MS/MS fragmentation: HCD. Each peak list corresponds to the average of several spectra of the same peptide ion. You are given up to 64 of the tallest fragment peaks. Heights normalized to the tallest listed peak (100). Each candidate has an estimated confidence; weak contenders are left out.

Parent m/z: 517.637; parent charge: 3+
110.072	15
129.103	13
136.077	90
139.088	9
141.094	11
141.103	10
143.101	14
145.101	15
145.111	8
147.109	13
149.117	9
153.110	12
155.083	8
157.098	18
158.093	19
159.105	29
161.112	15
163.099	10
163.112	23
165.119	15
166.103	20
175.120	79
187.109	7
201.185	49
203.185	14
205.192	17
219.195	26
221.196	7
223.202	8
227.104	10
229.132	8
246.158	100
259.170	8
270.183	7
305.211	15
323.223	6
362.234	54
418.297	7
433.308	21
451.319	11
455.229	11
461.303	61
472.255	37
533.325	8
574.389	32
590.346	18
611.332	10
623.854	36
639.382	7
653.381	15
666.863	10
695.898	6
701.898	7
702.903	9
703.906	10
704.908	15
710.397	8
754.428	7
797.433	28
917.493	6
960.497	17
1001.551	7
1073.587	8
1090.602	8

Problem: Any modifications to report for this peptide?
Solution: Yes - an iTRAQ 8-plex tag on the N-terminus.

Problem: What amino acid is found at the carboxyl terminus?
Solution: R (arginine).

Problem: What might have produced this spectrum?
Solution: (+304.21)-GVLYSVRPEAR, 0.99

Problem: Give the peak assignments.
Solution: 136.077: imm. Y, 158.093: y1-NH3, 175.120: y1, 187.109: internal SV, 227.104: internal PE, 229.132: y2-NH3, 246.158: y2, 305.211: intact tag, 362.234: b1, 433.308: a2, 455.229: y4-NH3, 461.303: b2, 472.255: y4, 574.389: b3, 611.332: y5-NH3, 653.381: b9^2+, 710.397: y6-NH3, 797.433: y7-NH3, 960.497: y8-NH3, 1073.587: y9-NH3, 1090.602: y9